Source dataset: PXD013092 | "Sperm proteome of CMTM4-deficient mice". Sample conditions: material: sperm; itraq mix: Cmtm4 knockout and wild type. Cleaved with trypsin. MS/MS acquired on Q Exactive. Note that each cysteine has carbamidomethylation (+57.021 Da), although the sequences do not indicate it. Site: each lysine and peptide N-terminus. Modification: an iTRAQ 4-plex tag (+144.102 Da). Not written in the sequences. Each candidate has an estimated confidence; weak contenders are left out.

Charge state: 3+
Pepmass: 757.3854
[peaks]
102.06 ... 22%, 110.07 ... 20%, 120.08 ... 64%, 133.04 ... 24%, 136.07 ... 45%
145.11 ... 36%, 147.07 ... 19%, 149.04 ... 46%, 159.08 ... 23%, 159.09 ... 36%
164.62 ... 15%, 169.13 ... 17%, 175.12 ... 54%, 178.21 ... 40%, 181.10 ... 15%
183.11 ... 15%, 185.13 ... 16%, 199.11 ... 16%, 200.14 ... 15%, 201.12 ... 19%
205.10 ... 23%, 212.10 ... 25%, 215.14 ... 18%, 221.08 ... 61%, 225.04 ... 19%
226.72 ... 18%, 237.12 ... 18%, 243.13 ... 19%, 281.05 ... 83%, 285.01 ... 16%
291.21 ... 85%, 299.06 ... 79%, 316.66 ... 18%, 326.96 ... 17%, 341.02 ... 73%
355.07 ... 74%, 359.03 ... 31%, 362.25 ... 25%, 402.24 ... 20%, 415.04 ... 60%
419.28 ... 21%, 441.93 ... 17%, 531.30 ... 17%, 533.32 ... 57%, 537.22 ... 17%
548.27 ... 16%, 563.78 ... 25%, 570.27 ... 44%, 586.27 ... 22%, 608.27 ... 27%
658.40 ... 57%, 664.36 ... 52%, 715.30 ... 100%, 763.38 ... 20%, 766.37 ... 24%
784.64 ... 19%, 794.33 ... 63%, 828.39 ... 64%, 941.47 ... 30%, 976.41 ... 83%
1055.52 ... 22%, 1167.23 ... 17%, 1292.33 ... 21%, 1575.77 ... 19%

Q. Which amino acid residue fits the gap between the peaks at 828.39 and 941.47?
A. Delta = 113.08; match: leucine or isoleucine (L/I) (residue mass 113.08).

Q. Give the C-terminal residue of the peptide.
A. It is lysine (K).

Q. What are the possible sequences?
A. YYDEIINALEEDPAAQK
Match confidence: very high

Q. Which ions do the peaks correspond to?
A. 102.06 is imm(E) | 136.07 is imm(Y) | 145.11 is whole tag | 291.21 is y1 | 402.24 is y2-17 | 419.28 is y2 | 586.27 is b3 | 658.40 is y5 | 715.30 is b4 | 828.39 is b5 | 941.47 is b6 | 1055.52 is b7

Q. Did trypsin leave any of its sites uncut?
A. The peptide contains none.